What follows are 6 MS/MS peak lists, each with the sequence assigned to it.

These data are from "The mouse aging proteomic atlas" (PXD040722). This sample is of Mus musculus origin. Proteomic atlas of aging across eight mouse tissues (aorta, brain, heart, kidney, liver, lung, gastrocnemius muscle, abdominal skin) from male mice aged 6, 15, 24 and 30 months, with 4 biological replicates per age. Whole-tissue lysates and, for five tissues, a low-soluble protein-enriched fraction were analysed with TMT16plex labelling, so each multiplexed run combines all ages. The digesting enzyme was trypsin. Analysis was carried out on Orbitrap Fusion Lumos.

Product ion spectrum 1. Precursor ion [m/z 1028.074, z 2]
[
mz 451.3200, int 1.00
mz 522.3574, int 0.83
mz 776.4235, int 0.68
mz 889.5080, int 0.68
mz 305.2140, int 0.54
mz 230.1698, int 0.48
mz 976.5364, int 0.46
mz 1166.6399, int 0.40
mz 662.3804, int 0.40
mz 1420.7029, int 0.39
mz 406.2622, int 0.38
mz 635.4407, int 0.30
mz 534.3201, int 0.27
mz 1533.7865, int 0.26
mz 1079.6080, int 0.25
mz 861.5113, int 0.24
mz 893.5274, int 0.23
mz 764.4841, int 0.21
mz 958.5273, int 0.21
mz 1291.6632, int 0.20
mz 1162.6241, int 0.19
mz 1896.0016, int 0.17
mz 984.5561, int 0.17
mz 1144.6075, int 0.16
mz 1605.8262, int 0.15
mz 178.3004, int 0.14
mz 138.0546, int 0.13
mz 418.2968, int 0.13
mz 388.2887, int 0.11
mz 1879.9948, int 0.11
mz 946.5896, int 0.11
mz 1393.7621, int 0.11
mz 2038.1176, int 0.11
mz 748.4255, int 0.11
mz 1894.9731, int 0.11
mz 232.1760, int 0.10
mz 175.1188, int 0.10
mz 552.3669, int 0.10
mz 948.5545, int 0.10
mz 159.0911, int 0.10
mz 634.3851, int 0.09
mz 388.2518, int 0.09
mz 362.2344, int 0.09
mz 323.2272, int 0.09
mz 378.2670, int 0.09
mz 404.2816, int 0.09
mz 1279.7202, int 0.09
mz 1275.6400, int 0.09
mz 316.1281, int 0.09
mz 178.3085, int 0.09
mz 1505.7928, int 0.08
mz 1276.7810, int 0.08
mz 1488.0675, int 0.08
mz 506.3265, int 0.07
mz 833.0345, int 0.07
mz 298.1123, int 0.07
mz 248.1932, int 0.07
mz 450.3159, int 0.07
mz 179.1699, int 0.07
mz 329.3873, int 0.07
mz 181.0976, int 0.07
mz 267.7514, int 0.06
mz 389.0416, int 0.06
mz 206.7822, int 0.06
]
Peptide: (+304.21)-TQQNLSWEEIAK(+304.21)
Match confidence: confident, 99%
Alternative assignments: n/a
Source protein: 2-methoxy-6-polyprenyl-1,4-benzoquinol methylase, mitochondrial (Coq5, Q9CXI0)
Annotated peaks:
451.3200 y1
522.3574 y2
776.4235 b4
889.5080 b5
305.2140 tag ion
976.5364 b6
1166.6399 y7
662.3804 b3
1420.7029 b9
406.2622 b1
635.4407 y3
534.3201 b2
1533.7865 b10
1079.6080 y6
861.5113 a5
893.5274 y5
764.4841 y4
958.5273 b6-H2O
1291.6632 b8
1162.6241 b7
1144.6075 b7-H2O
1393.7621 y9
748.4255 a4
159.0911 Imm-W
634.3851 a3
378.2670 a1
1279.7202 y8
316.1281 internal WE
1505.7928 a10
506.3265 a2

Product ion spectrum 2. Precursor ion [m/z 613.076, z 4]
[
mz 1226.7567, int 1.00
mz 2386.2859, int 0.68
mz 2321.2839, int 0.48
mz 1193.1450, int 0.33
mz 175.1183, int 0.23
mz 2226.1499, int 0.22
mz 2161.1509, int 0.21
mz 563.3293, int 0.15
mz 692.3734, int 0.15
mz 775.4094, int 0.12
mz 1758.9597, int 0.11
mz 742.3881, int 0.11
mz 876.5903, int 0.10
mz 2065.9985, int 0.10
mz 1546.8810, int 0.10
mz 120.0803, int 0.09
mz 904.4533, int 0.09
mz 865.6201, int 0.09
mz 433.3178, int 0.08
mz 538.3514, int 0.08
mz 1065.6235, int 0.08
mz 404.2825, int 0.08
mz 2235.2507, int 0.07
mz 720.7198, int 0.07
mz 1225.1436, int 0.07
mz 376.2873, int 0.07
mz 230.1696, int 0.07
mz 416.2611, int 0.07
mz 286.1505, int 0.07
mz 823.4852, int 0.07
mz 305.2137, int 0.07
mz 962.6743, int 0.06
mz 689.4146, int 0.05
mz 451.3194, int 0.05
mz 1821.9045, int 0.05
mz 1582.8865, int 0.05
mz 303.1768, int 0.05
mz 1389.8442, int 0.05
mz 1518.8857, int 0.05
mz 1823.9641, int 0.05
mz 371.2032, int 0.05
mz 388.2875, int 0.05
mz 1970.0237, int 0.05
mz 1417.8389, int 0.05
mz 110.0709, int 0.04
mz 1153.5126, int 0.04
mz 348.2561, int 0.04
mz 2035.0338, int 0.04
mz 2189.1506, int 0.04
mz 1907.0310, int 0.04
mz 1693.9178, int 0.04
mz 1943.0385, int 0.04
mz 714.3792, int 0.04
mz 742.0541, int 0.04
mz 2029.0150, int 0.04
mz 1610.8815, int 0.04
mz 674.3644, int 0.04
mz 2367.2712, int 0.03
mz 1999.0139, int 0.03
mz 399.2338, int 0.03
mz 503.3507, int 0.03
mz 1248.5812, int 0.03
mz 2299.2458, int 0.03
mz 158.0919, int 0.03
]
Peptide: (+304.21)-RK(+304.21)PM(+15.99)SQEEM(+15.99)EFIQR
Match confidence: probable, 90%
Alternative assignments: n/a
Annotated peaks:
175.1183 y1
563.3293 y4
692.3734 y5
775.4094 y6-CH4SO
876.5903 b2-NH3
1546.8810 b8-CH4SO
120.0803 Imm-F
904.4533 y7-CH4SO
865.6201 a2
433.3178 a1
1225.1436 precursor++
416.2611 y3
286.1505 y2-NH3
305.2137 tag ion
962.6743 a3
1582.8865 a8
303.1768 y2
1970.0237 b11-CH4SO
1417.8389 b7-CH4SO
1693.9178 b9-CH4SO
1610.8815 b8
674.3644 y5-H2O
399.2338 y3-NH3
1248.5812 y10-CH4SO
158.0919 y1-NH3

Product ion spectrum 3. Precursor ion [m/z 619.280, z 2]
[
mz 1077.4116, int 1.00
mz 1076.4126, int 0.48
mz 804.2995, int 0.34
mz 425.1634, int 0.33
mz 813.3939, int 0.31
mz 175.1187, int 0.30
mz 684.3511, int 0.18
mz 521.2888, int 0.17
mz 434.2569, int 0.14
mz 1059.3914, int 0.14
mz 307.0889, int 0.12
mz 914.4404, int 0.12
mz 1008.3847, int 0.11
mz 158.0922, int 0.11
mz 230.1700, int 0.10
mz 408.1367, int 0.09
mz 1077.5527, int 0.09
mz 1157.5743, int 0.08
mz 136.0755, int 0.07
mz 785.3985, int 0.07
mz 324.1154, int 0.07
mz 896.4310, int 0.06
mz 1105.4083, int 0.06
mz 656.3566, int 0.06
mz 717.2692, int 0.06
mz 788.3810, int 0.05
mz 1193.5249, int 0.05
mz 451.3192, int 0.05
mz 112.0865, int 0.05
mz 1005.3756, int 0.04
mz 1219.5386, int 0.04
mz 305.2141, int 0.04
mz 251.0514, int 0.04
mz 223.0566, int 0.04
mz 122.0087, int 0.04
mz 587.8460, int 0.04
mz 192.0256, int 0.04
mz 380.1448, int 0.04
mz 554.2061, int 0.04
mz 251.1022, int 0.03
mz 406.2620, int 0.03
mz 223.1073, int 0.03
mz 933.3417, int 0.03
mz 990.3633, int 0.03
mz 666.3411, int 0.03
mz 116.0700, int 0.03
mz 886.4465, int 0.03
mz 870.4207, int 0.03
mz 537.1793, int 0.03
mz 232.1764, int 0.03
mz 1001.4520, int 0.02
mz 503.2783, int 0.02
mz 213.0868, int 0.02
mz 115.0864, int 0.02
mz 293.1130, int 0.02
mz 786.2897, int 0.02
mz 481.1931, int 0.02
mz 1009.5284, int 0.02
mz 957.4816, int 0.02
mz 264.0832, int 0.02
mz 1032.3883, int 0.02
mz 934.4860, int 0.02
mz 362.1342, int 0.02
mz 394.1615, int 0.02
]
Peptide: [+304.2071]-ESYETC[+45.9877]R
Match confidence: probable, 90%
Alternative assignments: n/a
Source protein: Small ribosomal subunit protein bS21m (Mrps21, P58059)
Annotated peaks:
804.2995 y6
425.1634 y3
813.3939 b4
175.1187 y1
684.3511 b3
521.2888 b2
434.2569 b1
307.0889 y2-NH3
914.4404 b5
158.0922 y1-NH3
408.1367 y3-NH3
136.0755 Imm-Y
785.3985 a4
324.1154 y2
896.4310 b5-H2O
656.3566 a3
717.2692 y5
112.0865 Imm-R-NH3
305.2141 tag ion
251.0514 internal TC[+45.9877]
223.0566 internal TC[+45.9877]-CO
380.1448 internal SYE
554.2061 y4
251.1022 internal SY
406.2620 a1
223.1073 internal SY-CO
666.3411 b3-H2O
886.4465 a5
537.1793 y4-NH3
503.2783 b2-H2O
293.1130 internal YE
786.2897 y6-H2O
481.1931 internal SYET
362.1342 internal SYE-H2O
394.1615 internal YET

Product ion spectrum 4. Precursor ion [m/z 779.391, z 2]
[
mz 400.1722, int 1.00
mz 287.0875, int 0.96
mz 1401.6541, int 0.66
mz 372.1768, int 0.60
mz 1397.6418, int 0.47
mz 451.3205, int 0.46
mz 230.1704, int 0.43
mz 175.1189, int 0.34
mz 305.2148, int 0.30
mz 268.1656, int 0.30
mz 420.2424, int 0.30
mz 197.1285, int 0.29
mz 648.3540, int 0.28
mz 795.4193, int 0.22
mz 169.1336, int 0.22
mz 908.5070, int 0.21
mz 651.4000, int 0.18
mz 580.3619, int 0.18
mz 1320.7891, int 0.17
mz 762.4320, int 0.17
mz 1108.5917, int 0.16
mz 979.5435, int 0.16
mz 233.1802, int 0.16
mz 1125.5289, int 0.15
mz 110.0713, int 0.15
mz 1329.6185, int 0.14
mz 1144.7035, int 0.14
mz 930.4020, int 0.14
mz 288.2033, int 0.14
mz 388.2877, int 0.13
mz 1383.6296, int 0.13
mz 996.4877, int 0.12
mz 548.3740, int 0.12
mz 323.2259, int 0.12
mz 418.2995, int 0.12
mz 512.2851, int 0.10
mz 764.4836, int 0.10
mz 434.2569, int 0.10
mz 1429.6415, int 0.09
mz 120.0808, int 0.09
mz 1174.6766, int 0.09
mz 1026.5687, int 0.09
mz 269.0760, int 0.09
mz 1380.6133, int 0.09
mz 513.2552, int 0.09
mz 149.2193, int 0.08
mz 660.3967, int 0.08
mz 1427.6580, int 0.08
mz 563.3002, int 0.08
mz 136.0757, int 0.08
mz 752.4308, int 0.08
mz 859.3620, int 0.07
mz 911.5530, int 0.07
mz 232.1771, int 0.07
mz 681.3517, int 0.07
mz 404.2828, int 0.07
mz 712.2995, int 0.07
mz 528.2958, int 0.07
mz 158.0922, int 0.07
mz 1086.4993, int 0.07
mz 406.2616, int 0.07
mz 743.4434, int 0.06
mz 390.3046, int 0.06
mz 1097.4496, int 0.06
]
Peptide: [+304.2071]-EEC[+45.9877]FAVGPLSR
Match confidence: probable, 90%
Alternative assignments: n/a
Source protein: Sec1 family domain-containing protein 2 (Scfd2, Q8BTY8)
Annotated peaks:
175.1189 y1
305.2148 tag ion
930.4020 b5
512.2851 y5-NH3
434.2569 b1
120.0808 Imm-F
563.3002 b2
859.3620 b4
712.2995 b3
158.0922 y1-NH3
1086.4993 b7
406.2616 a1

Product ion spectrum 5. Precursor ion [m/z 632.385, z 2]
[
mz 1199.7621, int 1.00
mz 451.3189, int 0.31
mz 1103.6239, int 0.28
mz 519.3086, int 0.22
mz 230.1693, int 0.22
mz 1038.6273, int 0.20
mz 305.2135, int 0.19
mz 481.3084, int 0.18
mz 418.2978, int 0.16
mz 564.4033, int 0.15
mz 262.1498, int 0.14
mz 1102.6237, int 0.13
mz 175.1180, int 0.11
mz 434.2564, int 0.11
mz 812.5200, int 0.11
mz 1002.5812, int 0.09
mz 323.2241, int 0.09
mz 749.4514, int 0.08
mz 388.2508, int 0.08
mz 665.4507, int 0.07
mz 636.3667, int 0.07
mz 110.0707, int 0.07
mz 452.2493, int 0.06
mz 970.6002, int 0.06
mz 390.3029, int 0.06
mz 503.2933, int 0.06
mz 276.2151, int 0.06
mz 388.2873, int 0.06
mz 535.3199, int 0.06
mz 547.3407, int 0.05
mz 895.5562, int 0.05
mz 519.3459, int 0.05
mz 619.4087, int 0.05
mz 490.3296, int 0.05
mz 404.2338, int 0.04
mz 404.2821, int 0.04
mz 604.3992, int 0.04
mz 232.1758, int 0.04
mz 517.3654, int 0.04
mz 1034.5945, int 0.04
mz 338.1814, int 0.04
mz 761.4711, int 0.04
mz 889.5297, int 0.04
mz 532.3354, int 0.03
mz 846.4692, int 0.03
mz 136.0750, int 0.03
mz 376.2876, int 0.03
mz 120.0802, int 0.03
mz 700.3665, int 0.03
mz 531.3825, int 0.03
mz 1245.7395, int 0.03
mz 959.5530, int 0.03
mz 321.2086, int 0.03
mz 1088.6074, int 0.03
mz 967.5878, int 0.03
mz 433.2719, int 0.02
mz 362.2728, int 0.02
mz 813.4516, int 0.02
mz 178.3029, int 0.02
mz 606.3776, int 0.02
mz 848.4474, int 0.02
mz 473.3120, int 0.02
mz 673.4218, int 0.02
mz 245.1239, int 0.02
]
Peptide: (+304.21)-LLTEQLSR
Match confidence: probable, 90%
Alternative assignments: n/a
Source protein: Pericentrin (Pcnt, P48725)
Annotated peaks:
305.2135 tag ion
418.2978 b1
262.1498 y2
175.1180 y1
390.3029 a1
503.2933 y4
761.4711 b4
889.5297 b5
846.4692 y7
531.3825 b2
245.1239 y2-NH3

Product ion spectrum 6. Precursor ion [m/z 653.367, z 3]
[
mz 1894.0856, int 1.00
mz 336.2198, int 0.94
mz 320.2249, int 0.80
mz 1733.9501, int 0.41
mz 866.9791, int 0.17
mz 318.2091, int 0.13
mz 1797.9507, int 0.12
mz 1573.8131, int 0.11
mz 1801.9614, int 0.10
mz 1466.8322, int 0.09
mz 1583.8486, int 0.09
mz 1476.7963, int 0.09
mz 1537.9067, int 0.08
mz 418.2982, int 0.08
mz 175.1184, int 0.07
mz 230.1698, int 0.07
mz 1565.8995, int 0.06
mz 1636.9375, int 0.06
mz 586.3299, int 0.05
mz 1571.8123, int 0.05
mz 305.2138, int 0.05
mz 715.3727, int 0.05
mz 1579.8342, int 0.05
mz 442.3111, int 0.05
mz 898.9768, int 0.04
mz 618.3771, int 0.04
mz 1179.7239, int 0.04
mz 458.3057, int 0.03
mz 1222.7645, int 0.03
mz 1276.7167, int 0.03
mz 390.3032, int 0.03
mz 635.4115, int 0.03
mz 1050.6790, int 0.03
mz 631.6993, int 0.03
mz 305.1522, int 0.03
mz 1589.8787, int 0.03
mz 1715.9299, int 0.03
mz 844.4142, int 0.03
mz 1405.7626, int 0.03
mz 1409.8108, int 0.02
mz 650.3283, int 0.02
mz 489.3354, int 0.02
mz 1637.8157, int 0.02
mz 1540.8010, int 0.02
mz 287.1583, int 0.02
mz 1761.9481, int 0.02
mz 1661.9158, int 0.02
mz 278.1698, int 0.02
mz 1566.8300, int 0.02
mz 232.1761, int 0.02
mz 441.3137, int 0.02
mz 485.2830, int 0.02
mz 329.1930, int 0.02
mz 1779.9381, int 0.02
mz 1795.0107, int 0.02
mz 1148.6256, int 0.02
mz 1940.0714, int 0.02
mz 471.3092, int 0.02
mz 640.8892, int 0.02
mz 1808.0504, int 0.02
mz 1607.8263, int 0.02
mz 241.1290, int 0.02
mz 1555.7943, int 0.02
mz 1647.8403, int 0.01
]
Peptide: (+304.21)-LAEK(+304.21)EETGVAM(+15.99)R
Match confidence: probable, 90%
Alternative assignments: n/a
Source protein: Protein-glutamine gamma-glutamyltransferase 2 (Tgm2, P21981)
Annotated peaks:
1466.8322 b8
1476.7963 y11-CH4SO
1537.9067 a9
418.2982 b1
175.1184 y1
1565.8995 b9
1636.9375 b10
586.3299 y6-CH4SO
305.2138 tag ion
715.3727 y7-CH4SO
618.3771 b3
1179.7239 b5
1276.7167 y9-CH4SO
390.3032 a1
1050.6790 b4
844.4142 y8-CH4SO
1405.7626 y10-CH4SO
1409.8108 b7
650.3283 y6
489.3354 b2
1540.8010 y11
485.2830 y5-CH4SO
329.1930 y3-CH4SO